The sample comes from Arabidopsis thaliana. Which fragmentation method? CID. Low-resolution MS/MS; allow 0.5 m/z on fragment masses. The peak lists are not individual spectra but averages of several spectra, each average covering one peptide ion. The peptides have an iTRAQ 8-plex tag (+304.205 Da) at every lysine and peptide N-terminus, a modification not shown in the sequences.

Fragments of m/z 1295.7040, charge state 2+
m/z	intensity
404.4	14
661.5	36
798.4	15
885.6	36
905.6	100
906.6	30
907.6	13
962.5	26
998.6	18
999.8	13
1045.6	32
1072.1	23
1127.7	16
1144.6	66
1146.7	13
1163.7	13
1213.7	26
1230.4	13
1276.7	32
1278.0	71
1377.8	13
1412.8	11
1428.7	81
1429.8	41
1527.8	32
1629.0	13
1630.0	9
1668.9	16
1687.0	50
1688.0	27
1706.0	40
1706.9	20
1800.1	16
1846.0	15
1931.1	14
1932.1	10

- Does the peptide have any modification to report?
  No modification to report.

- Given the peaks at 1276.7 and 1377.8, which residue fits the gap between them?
  Observed 101.1, residue mass 101.0, matched to threonine (T).

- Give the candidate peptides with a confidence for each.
    VQEMIGTVNTSGALSAFEK - 99%

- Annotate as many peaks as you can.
  y4 = 798.4, y5 +S = 885.6, y6 +L = 998.6, y9 +SGA = 1213.7, y11 +NT = 1428.7, y12 +V = 1527.8, y13 +T = 1629.0, b1 +V = 404.4, b3 +QE = 661.5, b5 +MI = 905.6, b6 +G = 962.5, b9 +TVN = 1276.7, b10 +T = 1377.8, b14 = 1706.0, y14-NH3 = 1668.9, b7-H2O = 1045.6, b8-H2O = 1144.6, b16-H2O = 1846.0, b5 isotope = 906.6, y6 isotope = 999.8, y11 isotope = 1429.8, y13 isotope = 1630.0, b14 isotope = 1706.9

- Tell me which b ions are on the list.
  b1, b3, b5, b6, b9, b10 and b14.

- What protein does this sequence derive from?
  Membrane-associated protein VIPP1, chloroplastic (VIPP1, O80796), residues 223 to 241.

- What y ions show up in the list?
  y4, y5, y6, y9, y11, y12 and y13.